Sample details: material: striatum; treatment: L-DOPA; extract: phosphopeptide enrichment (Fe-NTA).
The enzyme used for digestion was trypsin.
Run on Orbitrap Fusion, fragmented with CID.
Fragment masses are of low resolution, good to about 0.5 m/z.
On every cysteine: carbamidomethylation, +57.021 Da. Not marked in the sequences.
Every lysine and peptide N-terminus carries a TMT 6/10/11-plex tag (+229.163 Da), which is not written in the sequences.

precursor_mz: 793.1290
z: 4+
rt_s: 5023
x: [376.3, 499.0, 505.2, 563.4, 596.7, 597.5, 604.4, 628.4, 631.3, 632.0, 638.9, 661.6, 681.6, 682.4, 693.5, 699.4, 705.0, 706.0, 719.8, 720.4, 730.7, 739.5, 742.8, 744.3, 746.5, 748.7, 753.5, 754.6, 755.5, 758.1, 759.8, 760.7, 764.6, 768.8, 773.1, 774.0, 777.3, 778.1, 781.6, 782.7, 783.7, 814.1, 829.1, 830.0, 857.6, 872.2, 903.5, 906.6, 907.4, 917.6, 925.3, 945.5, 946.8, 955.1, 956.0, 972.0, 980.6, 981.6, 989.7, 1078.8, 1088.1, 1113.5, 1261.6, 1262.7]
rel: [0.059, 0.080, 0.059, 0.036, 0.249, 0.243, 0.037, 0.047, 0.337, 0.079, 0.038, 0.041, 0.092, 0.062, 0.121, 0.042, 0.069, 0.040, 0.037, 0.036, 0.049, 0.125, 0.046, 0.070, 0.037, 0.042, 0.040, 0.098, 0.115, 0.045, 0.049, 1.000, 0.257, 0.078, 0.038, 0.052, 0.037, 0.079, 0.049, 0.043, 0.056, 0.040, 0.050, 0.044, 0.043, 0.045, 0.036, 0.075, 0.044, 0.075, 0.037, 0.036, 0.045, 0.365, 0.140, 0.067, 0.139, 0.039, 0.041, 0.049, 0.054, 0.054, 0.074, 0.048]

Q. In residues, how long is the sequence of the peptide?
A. Peptide length = 27 residues.

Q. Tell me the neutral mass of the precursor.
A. 3168.487 Da, found by subtracting 1.00728 from the m/z and multiplying the difference by 4.

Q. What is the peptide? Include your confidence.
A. {"DAEAGGSQSQTPGSTASSEPVS(+79.97)PVQEK": "high, 98%"}

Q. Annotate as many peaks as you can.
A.
- y1, 376.3
- y2, 505.2
- y8^2, 596.7
- b11^2, 631.3
- b8, 945.5
- y16^2, 955.1
- b19-18^2, 980.6
- b11, 1261.6
- b11 iso1, 1262.7

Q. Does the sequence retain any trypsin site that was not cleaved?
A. Missed cleavages: none.

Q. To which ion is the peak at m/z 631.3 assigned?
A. The signal at m/z 631.3 is annotated b11^2: the first 11 residues (DAEAGGSQSQT), charge 2+.